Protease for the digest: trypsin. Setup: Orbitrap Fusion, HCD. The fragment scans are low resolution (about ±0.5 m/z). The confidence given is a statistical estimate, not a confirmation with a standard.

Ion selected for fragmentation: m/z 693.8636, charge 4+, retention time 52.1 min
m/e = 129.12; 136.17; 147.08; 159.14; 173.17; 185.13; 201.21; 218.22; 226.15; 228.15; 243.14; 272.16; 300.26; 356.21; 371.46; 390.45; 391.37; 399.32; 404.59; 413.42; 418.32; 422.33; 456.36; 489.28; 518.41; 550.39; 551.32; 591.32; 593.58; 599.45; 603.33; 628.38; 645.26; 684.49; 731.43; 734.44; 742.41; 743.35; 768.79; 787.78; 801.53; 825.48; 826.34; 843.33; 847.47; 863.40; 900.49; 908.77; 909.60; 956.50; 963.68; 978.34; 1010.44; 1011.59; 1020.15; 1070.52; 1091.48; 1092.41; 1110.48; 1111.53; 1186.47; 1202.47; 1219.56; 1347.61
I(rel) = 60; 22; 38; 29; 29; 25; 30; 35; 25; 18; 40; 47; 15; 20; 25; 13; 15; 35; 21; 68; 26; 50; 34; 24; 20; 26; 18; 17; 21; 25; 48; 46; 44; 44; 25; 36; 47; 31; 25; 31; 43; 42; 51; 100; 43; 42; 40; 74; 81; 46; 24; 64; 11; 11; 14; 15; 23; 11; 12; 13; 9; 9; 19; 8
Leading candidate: LRETQNTLNQLNKQIDEMNASIAK - 99%
Mods: none
Formula: C115H198N36O41S
Calculated monoisotopic mass: 2771.4236 Da
Precursor mass error: +0.6 ppm
Bonds covered: 19 of 23
Precursor neutral mass: 2771.425 Da
Peak labels:
| m/z | ion |
|---|---|
| 129.12 | y1-18 |
| 147.08 | y1 |
| 218.22 | y2 |
| 399.32 | b3 |
| 418.32 | y4 |
| 422.33 | b7(2+) |
| 489.28 | y5 |
| 603.33 | y6 |
| 628.38 | b5 |
| 731.43 | y13(2+) |
| 734.44 | y7 |
| 742.41 | b6 |
| 787.78 | y14(2+) |
| 843.33 | b7 |
| 863.40 | y8 |
| 908.77 | y16(2+) |
| 956.50 | b8 |
| 978.34 | y9 |
| 1020.15 | b17(2+) |
| 1070.52 | b9 |
| 1091.48 | y10 |
| 1092.41 | y10+i |
| 1202.47 | y11-17 |
| 1219.56 | y11 |
| 1347.61 | y12 |